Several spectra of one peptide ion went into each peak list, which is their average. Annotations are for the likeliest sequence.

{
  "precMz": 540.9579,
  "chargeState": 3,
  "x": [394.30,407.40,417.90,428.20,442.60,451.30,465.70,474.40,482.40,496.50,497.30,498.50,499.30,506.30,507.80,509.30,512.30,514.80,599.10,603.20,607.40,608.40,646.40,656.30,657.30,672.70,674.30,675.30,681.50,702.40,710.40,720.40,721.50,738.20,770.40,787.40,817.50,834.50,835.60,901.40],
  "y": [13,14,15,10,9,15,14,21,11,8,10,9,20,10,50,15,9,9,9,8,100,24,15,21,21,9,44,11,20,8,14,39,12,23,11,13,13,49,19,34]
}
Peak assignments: y5 607.40, b10^2 507.80, y7 834.50, b7 674.30, y6 720.40, b9 901.40, y5 13C 608.40, y8^2 474.40, b7-H2O 656.30, b13^2 681.50, y7 13C 835.60, y7^2 417.90, y12^2 646.40, b9^2 451.30, y3 407.40, y13^2 710.40, b8^2 394.30, b8 787.40, y7-NH3 817.50, y6 13C 721.50, b7 13C 675.30, b6 603.20
Proposed peptides:
- NSQGESALNLSLFLK (0.99)
Mods: none; Monoisotopic mass: 1619.8519 Da; Bond coverage: 9 of 14; Protein match: Protein YdgA (ydgA, P77804); Protein positions: 365-379; Species: Escherichia coli; Order taken from the database: N1-S2, G4-S6, S11-L12, L14-K15

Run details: Source species: Escherichia coli. Fragmented by CID. Fragment masses are of low resolution, good to about 0.5 m/z.